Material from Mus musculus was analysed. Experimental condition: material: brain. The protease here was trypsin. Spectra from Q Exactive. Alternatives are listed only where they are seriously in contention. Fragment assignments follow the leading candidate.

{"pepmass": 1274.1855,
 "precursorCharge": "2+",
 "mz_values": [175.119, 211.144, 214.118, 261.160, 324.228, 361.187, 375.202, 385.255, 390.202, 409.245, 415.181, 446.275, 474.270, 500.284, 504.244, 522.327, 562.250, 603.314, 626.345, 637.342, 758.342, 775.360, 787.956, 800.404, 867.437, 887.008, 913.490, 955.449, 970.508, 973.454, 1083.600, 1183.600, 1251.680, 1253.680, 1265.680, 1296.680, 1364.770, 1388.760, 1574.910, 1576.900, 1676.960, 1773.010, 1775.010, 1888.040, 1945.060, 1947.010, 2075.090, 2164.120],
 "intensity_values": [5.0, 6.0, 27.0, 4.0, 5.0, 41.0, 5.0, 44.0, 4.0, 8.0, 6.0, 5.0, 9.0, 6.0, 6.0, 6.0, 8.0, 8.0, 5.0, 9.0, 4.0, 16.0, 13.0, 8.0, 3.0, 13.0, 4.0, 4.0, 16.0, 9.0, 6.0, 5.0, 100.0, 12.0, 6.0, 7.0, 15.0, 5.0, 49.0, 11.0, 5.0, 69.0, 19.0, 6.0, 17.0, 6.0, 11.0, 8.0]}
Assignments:
175.12: y1
385.26: y3
500.28: y4
637.34: y5
800.40: y6
913.49: y7
970.51: y8
1083.60: y9
1251.68: y11
626.35: y11++
1364.77: y12
1574.91: y14
787.96: y14++
1773.01: y16
887.01: y16++
1888.04: y17
1945.06: y18
214.12: b2
361.19: b3
474.27: b4
603.31: b5
775.36: b7
973.45: b9
1183.60: b11
1296.68: b12
758.34: b7-NH3
955.45: b9-H2O
446.28: a4
1265.68: precursor-NH3++
211.14: internal-PL
261.16: internal-FL
324.23: internal-PLL
375.20: internal-NFL
390.20: internal-FLE
409.25: internal-PTPL
415.18: internal-LEGD
504.24: internal-NFLE
522.33: internal-PTPLL
Matches:
  VNFLEGDPTPLLPALGLYHDPLR (prob. 0.99)
Elemental formula: C119H183N29O33
Calculated monoisotopic mass: 2546.3533 Da
Error: +1.2 ppm
Intensity explained: 87%
Bonds covered: 17 of 22
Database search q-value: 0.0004
Protein's organism: Mus musculus
Precursor neutral mass: 2546.356 Da
Order not shown by the fragments: V1-N2, P8-T9, P10-L11, P13-A14, P21-L22